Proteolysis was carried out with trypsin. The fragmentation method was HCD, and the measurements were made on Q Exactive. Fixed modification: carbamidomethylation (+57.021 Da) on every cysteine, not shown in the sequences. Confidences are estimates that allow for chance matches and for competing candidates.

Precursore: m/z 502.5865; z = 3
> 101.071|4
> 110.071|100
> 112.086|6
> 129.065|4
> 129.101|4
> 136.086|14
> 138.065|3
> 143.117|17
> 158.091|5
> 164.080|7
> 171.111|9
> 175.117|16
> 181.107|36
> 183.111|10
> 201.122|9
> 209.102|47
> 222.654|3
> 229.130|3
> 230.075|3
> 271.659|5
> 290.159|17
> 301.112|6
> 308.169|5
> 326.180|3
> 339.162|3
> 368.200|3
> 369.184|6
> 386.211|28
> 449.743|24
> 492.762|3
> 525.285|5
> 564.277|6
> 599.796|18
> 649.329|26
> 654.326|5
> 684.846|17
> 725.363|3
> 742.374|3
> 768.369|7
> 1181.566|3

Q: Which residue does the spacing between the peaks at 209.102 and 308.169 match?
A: A gap of 99.067 fits valine (V), residue mass 99.068.

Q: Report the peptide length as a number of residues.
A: 15 residues.

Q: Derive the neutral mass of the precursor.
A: 1504.738 Da [(m/z − 1.00728) × 3].

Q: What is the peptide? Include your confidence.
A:
* HAVAGGDLNERPGGR, very strong

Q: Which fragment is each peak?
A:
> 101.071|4 int. AG-28
> 110.071|100 H immonium
> 112.086|6 R-17 immonium
> 129.065|4 int. AG
> 129.101|4 ?
> 136.086|14 ?
> 138.065|3 ?
> 143.117|17 int. AV-28
> 158.091|5 y1-17
> 164.080|7 ?
> 171.111|9 int. AV
> 175.117|16 y1
> 181.107|36 a2
> 183.111|10 ?
> 201.122|9 ?
> 209.102|47 b2
> 222.654|3 ?
> 229.130|3 ?
> 230.075|3 int. GGD
> 271.659|5 y5^2+
> 290.159|17 b3-18
> 301.112|6 int. AGGD
> 308.169|5 b3
> 326.180|3 ?
> 339.162|3 ?
> 368.200|3 y4-18
> 369.184|6 y4-17
> 386.211|28 y4
> 449.743|24 y8^2+
> 492.762|3 ?
> 525.285|5 y5-17
> 564.277|6 y11^2+
> 599.796|18 y12^2+
> 649.329|26 y13^2+
> 654.326|5 y6-17
> 684.846|17 y14^2+
> 725.363|3 ?
> 742.374|3 ?
> 768.369|7 y7-17
> 1181.566|3 y12-17

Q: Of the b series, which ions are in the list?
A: b2 and b3.

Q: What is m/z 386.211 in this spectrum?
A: m/z 386.211: y4, the last 4 residues (PGGR), charge 1+.

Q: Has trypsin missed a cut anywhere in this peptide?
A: Zero.